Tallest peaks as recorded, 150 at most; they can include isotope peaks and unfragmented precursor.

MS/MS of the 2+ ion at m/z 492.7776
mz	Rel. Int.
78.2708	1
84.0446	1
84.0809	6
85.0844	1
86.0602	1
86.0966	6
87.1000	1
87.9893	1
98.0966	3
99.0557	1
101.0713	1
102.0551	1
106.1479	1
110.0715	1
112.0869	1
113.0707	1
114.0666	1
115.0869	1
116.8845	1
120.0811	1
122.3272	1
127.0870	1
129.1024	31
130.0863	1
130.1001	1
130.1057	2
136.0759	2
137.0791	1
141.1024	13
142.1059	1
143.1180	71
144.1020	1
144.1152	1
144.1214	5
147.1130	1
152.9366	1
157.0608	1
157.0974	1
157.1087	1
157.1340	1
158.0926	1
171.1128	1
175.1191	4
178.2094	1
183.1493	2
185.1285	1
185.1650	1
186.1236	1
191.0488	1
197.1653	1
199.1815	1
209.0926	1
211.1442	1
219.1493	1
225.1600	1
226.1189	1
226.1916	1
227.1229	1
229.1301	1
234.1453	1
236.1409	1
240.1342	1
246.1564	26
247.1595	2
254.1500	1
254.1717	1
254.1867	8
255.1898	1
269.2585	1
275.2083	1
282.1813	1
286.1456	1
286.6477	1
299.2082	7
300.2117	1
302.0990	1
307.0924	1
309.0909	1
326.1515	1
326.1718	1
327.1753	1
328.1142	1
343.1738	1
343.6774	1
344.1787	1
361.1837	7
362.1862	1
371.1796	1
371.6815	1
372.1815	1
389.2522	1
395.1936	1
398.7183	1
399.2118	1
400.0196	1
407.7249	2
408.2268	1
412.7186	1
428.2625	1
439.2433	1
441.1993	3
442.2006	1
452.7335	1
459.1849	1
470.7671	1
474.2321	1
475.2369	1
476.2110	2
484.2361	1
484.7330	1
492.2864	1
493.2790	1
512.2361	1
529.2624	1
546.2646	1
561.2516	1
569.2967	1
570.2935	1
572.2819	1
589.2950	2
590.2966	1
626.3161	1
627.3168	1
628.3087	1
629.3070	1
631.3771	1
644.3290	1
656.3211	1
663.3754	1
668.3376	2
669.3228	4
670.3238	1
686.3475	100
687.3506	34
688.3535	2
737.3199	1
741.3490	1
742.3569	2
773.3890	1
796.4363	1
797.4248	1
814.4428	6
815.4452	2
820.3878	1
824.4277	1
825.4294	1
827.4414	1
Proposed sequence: not identified
Neutral mass: 983.541 Da

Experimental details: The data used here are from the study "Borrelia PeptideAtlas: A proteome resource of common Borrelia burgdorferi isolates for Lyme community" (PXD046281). Origin (species): Borreliella burgdorferi.